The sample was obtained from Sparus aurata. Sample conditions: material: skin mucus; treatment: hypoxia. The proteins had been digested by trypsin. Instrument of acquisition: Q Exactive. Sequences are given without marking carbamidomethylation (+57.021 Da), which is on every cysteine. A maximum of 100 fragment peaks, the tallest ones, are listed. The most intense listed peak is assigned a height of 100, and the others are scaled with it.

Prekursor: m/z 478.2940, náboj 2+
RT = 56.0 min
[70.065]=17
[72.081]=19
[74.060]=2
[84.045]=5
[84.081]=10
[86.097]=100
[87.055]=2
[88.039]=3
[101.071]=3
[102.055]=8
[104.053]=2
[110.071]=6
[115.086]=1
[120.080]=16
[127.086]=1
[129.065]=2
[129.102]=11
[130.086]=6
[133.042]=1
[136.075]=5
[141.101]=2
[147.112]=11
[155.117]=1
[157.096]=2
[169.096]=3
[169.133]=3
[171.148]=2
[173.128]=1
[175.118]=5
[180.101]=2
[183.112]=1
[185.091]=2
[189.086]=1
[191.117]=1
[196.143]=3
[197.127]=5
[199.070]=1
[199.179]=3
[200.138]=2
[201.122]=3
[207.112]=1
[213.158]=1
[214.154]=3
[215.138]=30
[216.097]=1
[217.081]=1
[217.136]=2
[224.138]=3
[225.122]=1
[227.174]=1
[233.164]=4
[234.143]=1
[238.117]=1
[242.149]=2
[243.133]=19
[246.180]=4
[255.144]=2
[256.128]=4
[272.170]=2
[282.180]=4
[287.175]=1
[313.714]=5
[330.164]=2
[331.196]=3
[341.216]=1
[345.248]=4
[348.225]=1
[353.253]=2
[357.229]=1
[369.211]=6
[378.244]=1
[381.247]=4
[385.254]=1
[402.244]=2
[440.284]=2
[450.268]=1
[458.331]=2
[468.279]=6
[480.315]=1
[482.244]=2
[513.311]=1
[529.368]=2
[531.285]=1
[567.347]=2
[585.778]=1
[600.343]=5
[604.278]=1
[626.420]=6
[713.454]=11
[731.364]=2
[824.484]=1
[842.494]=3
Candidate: LESPALVVK
Match probability: 0.99
Modified residues: none | Formula: C44H78N10O13 | Calculated mass: 954.5750 Da | Explained intensity: 70% | Backbone bonds with an ion: 8 of 8 | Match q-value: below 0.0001 | Organism: Sparus aurata | Precursor neutral mass: 954.573 Da | Stretches of unproven order: none
Fragment assignments: 147.112 -> y1; 246.180 -> y2; 345.248 -> y3; 458.331 -> y4; 529.368 -> y5; 626.420 -> y6; 313.714 -> y6^2+; 713.454 -> y7; 357.229 -> y7^2+; 842.494 -> y8; 243.133 -> b2; 330.164 -> b3; 129.102 -> y1-H2O; 130.086 -> y1-NH3; 348.225 -> y7-H2O^2+; 824.484 -> y8-H2O; 225.122 -> b2-H2O; 215.138 -> a2; 141.101 -> internal-PA-CO; 157.096 -> internal-SP-CO; 169.096 -> internal-PA; 185.091 -> internal-SP; 189.086 -> internal-ES-CO; 199.070 -> internal-ES-H2O; 213.158 -> internal-LV; 217.081 -> internal-ES; 238.117 -> internal-SPA-H2O; 256.128 -> internal-SPA; 282.180 -> internal-PAL; 369.211 -> internal-SPAL; 381.247 -> internal-PALV; 480.315 -> internal-PALVV; 70.065 -> imm(P); 72.081 -> imm(V); 84.045 -> imm(E-H2O); 84.081 -> imm(K-NH3); 86.097 -> imm(L/I); 102.055 -> imm(E)